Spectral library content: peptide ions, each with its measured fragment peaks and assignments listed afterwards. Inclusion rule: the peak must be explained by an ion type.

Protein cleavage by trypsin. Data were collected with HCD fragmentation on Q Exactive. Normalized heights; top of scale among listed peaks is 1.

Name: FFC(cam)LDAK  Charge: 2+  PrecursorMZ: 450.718
120.081;1.000 = imm(F)
129.102;0.156 = y1-H2O+
130.086;0.089 = y1-NH3+
133.043;0.060 = imm(C(cam))
147.113;0.173 = y1+
200.139;0.021 = y2-H2O+
201.124;0.027 = y2-NH3+
218.150;0.154 = y2+
246.127;0.058 = internal C(cam)L-CO
267.149;0.179 = a2+
274.121;0.041 = internal C(cam)L
295.145;0.024 = b2+
308.107;0.053 = internal FC(cam)
316.149;0.091 = y3-NH3+
333.176;0.091 = y3+
389.148;0.120 = internal C(cam)LD
429.233;0.022 = y4-NH3+
446.262;0.060 = y4+
460.187;0.027 = internal C(cam)LDA
536.220;0.026 = internal FC(cam)LD
606.292;0.228 = y5+
753.361;0.117 = y6+
Conf.: 0.99

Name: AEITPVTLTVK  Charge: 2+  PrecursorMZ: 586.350
102.055;0.115 = imm(E)
129.102;0.043 = y1-H2O+
130.087;0.038 = y1-NH3+
147.113;0.080 = y1+
169.134;0.089 = internal PV-CO
173.092;0.489 = a2+
187.144;0.120 = internal IT-CO
197.129;0.117 = internal PV
199.108;0.023 = internal TP
201.087;0.817 = b2+
201.122;0.030 = internal VT
215.139;0.325 = internal IT
246.180;0.041 = y2+
280.166;0.071 = internal TPV-H2O
286.175;0.036 = a3+
296.159;0.024 = b3-H2O+
298.175;0.154 = internal TPV
314.171;0.140 = b3+
316.186;0.024 = internal TLT
326.170;0.054 = internal EIT-H2O
344.182;0.028 = internal EIT
347.229;0.126 = y3+
370.240;0.030 = y7-H2O++
379.244;0.345 = y7++
399.224;0.032 = internal TPVT
411.260;0.061 = internal ITPV
415.217;0.120 = b4+
429.767;0.041 = y8++
460.311;0.072 = y4+
512.308;0.107 = internal PVTLT
543.344;0.023 = y5-H2O+
561.361;0.224 = y5+
577.346;0.036 = parent-H2O++
611.374;0.039 = internal PVTLTV
660.427;0.089 = y6+
739.467;0.052 = y7-H2O+
757.481;1.000 = y7+
840.511;0.024 = y8-H2O+
858.528;0.452 = y8+
971.616;0.216 = y9+
Conf.: 0.99

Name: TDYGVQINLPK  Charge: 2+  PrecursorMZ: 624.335
101.071;0.090 = imm(Q)
129.102;0.165 = y1-H2O+
130.086;0.048 = y1-NH3+
136.076;1.000 = imm(Y)
147.113;0.078 = y1+
157.097;0.058 = internal GV
189.087;0.232 = a2+
193.097;0.048 = internal YG-CO
217.082;0.367 = b2+
221.091;0.077 = internal YG
226.155;0.119 = y2-H2O+
228.134;0.092 = internal VQ
242.149;0.048 = internal QI
244.165;0.484 = y2+
285.156;0.078 = internal GVQ
320.159;0.077 = internal YGV
356.193;0.106 = internal QIN
357.249;0.073 = y3+
380.148;0.046 = b3+
419.153;0.047 = b4-H2O+
437.169;0.088 = b4+
471.293;0.154 = y4+
536.236;0.045 = b5+
584.375;0.161 = y5+
695.405;0.151 = y6-NH3+
712.433;0.363 = y6+
811.502;0.128 = y7+
868.528;0.481 = y8+
1031.592;0.180 = y9+
Conf.: 0.99